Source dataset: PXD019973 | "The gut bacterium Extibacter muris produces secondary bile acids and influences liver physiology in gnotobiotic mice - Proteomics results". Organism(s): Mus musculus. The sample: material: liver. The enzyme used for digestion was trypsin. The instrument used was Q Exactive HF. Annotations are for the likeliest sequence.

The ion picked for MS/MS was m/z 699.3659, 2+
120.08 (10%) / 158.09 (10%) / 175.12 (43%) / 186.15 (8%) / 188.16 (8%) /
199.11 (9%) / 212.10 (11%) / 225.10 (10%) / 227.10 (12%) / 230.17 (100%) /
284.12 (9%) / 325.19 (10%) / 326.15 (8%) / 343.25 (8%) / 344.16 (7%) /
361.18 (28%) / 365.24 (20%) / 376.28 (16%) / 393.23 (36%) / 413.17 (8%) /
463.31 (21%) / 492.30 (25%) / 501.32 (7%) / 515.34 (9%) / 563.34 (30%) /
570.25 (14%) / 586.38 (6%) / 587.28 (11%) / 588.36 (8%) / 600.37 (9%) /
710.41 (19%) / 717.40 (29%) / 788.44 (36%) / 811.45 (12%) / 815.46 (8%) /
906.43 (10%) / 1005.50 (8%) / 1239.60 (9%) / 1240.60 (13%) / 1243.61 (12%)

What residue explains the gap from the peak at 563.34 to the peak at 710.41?
The difference is 147.07, which corresponds to phenylalanine (F), residue mass 147.07.

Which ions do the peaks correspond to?
175.12 -> y1+, 361.18 -> y3+, 587.28 -> y5+, 906.43 -> y8+, 1005.50 -> y9+, 393.23 -> b1+, 492.30 -> b2+, 563.34 -> b3+, 710.41 -> b4+, 811.45 -> b5+, 158.09 -> y1-NH3+, 344.16 -> y3-NH3+, 570.25 -> y5-NH3+, 365.24 -> a1+, 199.11 -> internal-TP, 227.10 -> internal-PE, 284.12 -> internal-PEG, 413.17 -> internal-PEGE, 120.08 -> F immonium, 230.17 -> cleaved tag

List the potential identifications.
(+229.16)-YVAFTPEGER (near certain, 99%)

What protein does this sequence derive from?
Endoplasmic reticulum chaperone BiP (Hspa5, P20029), residues 66 to 75.

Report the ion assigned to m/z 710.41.
m/z 710.41 = b4+; the first 4 residues (YVAF), charge 1+.